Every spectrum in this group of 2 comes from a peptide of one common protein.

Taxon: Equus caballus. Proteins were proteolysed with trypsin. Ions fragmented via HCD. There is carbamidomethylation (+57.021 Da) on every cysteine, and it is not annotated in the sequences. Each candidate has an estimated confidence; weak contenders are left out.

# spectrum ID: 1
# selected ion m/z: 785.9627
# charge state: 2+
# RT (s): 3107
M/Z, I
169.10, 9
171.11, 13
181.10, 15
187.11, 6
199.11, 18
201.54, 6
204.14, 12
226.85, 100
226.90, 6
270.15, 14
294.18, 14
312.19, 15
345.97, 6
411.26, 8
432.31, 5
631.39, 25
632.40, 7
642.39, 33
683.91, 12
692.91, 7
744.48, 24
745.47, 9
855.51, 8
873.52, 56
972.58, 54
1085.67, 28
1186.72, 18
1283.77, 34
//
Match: VSTPTLVEIGRTLGK (0.99)
Fragment annotation:
204.14 → y2
631.39 → y6
744.48 → y7
873.52 → y8
972.58 → y9
1085.67 → y10
1186.72 → y11
1283.77 → y12
642.39 → y12^2+
692.91 → y13^2+
187.11 → b2
855.51 → y8-18
683.91 → y13-18^2+
169.10 → b2-18
270.15 → b3-18
171.11 → int(IG)
181.10 → int(TP-18)
199.11 → int(TP)
294.18 → int(PTL-18)
312.19 → int(PTL)
411.26 → int(PTLV)

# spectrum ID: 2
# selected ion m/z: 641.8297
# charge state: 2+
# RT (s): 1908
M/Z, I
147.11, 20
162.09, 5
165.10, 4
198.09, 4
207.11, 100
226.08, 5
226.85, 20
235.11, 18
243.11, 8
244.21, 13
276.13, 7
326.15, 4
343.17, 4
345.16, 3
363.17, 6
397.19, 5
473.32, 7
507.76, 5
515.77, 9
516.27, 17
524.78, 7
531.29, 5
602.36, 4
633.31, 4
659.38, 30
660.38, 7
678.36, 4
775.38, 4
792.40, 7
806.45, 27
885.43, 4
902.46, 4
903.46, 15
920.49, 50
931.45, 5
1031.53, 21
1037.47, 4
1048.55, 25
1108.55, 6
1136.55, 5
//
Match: SFQNFGERAVK (0.99)
Fragment annotation:
147.11 → y1
473.32 → y4
602.36 → y5
659.38 → y6
806.45 → y7
920.49 → y8
1048.55 → y9
524.78 → y9^2+
235.11 → b2
363.17 → b3
1037.47 → b9
1136.55 → b10
903.46 → y8-17
1031.53 → y9-17
515.77 → y9-18^2+
516.27 → y9-17^2+
345.16 → b3-18
207.11 → a2
1108.55 → a10
243.11 → int(QN)
276.13 → int(FQ)
343.17 → int(GER)

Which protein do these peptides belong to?
Albumin (ALB, P35747).

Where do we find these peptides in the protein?
SFQNFGERAVK (225-235), VSTPTLVEIGRTLGK (441-455).

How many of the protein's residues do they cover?
4% coverage, from 26 of 607 residues.